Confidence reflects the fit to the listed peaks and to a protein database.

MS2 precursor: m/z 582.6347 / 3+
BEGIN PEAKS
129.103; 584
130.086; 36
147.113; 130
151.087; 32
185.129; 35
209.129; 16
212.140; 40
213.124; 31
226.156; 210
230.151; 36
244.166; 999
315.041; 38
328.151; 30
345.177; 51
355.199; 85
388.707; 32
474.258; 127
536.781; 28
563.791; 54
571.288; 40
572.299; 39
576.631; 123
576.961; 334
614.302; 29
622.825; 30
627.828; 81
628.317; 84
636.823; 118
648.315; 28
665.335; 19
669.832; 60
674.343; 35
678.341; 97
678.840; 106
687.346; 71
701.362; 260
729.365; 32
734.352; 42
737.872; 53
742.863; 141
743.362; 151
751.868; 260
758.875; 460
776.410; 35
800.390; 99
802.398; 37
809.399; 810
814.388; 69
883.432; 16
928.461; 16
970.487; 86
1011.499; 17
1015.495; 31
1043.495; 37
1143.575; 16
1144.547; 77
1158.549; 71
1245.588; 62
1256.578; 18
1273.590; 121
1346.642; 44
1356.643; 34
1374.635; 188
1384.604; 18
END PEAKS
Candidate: KTDFQRPAGAAETEPK - 99%
PTMs: none
Calculated mass: 1744.8744 Da
Precursor mass error: +4.5 ppm
Backbone bonds with an ion: 12 of 15
Protein's organism: Homo sapiens
Measured neutral mass: 1744.882 Da
Assigned peaks:
BEGIN PEAKS
129.103; 584 y1-H2O
130.086; 36 y1-NH3
147.113; 130 y1
151.087; 32 ?
185.129; 35 ?
209.129; 16 ?
212.140; 40 b2-H2O
213.124; 31 b2-NH3
226.156; 210 y2-H2O
230.151; 36 b2
244.166; 999 y2
315.041; 38 ?
328.151; 30 b3-NH3
345.177; 51 b3
355.199; 85 y3-H2O
388.707; 32 b6(2+)
474.258; 127 y4
536.781; 28 b10(2+)
563.791; 54 ?
571.288; 40 ?
572.299; 39 b11(2+)
576.631; 123 precursor-H2O(3+)
576.961; 334 precursor-NH3(3+)
614.302; 29 ?
622.825; 30 ?
627.828; 81 y12(2+)
628.317; 84 ?
636.823; 118 b12(2+)
648.315; 28 ?
665.335; 19 ?
669.832; 60 ?
674.343; 35 y6
678.341; 97 b13-H2O(2+)
678.840; 106 b13-H2O(2+) isotope
687.346; 71 b13(2+)
701.362; 260 y13(2+)
729.365; 32 ?
734.352; 42 ?
737.872; 53 ?
742.863; 141 b14-H2O(2+)
743.362; 151 b14-H2O(2+) isotope
751.868; 260 b14(2+)
758.875; 460 y14(2+)
776.410; 35 b6
800.390; 99 b15(2+)
802.398; 37 y8
809.399; 810 y15(2+)
814.388; 69 ?
883.432; 16 ?
928.461; 16 ?
970.487; 86 y10
1011.499; 17 ?
1015.495; 31 ?
1043.495; 37 ?
1143.575; 16 ?
1144.547; 77 ?
1158.549; 71 ?
1245.588; 62 ?
1256.578; 18 ?
1273.590; 121 ?
1346.642; 44 ?
1356.643; 34 ?
1374.635; 188 ?
1384.604; 18 ?
END PEAKS

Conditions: Sample species: Homo sapiens. The proteins underwent trypsin digestion. Fragmentation mode: HCD.